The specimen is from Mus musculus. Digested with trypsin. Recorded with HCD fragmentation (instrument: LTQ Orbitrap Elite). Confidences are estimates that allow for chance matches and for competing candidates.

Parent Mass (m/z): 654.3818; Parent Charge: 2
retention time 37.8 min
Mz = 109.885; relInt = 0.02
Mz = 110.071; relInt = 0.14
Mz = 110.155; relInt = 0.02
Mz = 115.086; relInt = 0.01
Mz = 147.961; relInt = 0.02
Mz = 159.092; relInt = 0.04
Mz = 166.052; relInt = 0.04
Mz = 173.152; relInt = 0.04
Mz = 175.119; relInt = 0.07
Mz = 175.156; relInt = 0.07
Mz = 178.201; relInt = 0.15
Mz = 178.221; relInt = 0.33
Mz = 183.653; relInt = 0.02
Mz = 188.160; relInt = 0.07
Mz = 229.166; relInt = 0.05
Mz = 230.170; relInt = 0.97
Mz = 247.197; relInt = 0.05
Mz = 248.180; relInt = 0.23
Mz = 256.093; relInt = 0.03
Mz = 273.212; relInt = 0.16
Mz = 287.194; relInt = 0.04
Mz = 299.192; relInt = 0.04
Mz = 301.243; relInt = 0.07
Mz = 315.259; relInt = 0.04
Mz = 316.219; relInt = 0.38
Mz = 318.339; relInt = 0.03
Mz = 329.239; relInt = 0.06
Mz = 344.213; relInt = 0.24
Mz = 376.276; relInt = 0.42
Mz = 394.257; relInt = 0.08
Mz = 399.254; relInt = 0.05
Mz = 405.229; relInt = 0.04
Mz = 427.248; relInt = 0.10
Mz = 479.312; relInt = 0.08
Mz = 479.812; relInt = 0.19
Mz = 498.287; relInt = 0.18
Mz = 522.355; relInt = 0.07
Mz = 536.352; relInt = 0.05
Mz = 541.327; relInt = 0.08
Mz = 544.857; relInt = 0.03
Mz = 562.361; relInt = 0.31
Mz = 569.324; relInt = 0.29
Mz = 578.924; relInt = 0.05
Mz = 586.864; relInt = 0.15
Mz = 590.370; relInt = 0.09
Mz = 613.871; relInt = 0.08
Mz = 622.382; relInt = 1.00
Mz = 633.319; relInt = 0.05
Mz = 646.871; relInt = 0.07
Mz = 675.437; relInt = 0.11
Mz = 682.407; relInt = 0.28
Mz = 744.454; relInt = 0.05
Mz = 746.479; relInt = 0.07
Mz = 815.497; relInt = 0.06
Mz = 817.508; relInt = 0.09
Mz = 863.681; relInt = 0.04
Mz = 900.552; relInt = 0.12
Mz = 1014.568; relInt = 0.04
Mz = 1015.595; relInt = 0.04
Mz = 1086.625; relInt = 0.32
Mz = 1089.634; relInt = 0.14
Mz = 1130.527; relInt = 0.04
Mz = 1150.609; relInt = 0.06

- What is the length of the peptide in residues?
  7 residues in total.

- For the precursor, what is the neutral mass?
  With 1.00728 as the proton mass, (m/z − 1.00728) × 2 = 1306.749 Da.

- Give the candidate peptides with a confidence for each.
  (+229.16)-NM(+15.99)AALWK(+229.16) [99%]

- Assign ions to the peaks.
  159.092: imm W, 230.170: tag ion, 316.219: a1, 344.213: b1, 376.276: y1, 427.248: b2-CH4SO, 498.287: b3-CH4SO, 562.361: y2, 569.324: b4-CH4SO, 622.382: prec-CH4SO^2+, 633.319: b4, 675.437: y3, 682.407: b5-CH4SO, 746.479: y4, 817.508: y5, 900.552: y6-CH4SO

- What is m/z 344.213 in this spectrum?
  m/z 344.213: b1, the first residue (N), charge 1+.

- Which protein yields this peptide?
  Pyruvate dehydrogenase E1 component subunit alpha, somatic form, mitochondrial (Pdha1, P35486), residues 209 to 215.